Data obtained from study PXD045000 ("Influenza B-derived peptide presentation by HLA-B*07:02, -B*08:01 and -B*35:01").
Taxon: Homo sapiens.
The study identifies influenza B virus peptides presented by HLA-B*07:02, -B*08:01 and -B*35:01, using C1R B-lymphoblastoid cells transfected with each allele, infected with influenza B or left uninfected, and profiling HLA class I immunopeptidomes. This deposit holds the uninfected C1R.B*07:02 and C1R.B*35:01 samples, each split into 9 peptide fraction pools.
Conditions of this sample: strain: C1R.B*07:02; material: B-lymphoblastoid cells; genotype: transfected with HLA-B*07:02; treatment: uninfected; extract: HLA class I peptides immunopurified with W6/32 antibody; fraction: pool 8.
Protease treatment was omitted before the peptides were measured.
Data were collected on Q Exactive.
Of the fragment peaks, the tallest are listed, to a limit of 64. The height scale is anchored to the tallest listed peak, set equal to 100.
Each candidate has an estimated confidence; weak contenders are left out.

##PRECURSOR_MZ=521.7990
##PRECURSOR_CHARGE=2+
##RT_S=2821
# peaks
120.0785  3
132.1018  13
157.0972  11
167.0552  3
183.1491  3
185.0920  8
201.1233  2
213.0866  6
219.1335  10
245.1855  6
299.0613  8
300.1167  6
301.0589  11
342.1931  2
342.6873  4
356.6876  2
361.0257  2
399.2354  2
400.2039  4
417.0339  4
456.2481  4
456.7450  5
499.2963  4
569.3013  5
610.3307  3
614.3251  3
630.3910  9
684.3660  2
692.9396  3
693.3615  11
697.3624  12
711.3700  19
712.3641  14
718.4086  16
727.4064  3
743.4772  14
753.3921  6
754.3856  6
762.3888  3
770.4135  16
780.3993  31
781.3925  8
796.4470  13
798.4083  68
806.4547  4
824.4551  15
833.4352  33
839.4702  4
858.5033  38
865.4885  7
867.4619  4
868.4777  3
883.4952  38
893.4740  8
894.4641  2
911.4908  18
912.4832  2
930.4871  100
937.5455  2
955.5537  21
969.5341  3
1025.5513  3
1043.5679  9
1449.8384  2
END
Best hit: SPDLRQTLL (near certain, 99%)
Mods: none | Elemental formula: C45H79N13O15 | Calculated mass: 1041.5819 Da | Backbone bonds with an ion: 8 of 8 | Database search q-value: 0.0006 | Species: Homo sapiens | Order not fixed by the main ion series: none
Peaks accounted for: 132.1018 y(1), 245.1855 y(2), 630.3910 y(5), 743.4772 y(6), 858.5033 y(7), 955.5537 y(8), 185.0920 b(2), 300.1167 b(3), 569.3013 b(5), 697.3624 b(6), 798.4083 b(7), 911.4908 b(8), 456.2481 b(8)^2+, 937.5455 y(8)-18, 780.3993 b(7)-18, 893.4740 b(8)-18, 894.4641 b(8)-17, 157.0972 a(2), 770.4135 a(7), 883.4952 a(8), 213.0866 int PD, 499.2963 int LRQT, 610.3307 int PDLRQ
Looks chimeric with: LPDERTISL [z=2] - 219.1335 y(2), 712.3641 b(6), 718.4086 y(6), 833.4352 y(7), 930.4871 y(8)